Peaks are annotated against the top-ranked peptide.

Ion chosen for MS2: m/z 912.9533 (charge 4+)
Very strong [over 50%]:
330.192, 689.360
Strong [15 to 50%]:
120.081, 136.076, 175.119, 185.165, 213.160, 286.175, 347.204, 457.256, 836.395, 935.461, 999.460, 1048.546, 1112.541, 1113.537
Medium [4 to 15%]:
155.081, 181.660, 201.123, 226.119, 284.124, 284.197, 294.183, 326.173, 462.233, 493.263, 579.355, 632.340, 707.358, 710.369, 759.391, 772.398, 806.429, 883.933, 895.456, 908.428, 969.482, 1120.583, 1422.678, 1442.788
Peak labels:
136.076: Imm-Y
175.119: y1
185.165: a2
213.160: b2
284.197: b3
347.204: y3
462.233: y4
632.340: y6
689.360: y7
759.391: b17-H2O^2+
772.398: y8-CH4SO
836.395: y8
883.933: b19^2+
935.461: y9-CH4SO
999.460: y9
1048.546: y10-CH4SO
1112.541: y10
1113.537: y10 iso1
1120.583: b12
1422.678: y13-CH4SO
Ranked matches: {"VIAETGAGQHGVATATAC[Carbamidomethyl]ALLGLDC[Carbamidomethyl]VIYM[Oxidation]GGIDTAR": 0.90}
Modifications: carbamidomethylation on C18, carbamidomethylation on C25 and oxidation on M29 | Molecular formula: C154H254N44O52S3 | From protein: Tryptophan synthase beta chain (trpB, P9WFX9) | Protein positions: 131-166

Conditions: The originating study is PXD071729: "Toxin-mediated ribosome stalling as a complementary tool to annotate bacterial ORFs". Organism of origin: Mycobacterium tuberculosis H37Rv. Enzyme: trypsin. Analysis was carried out on Orbitrap Eclipse.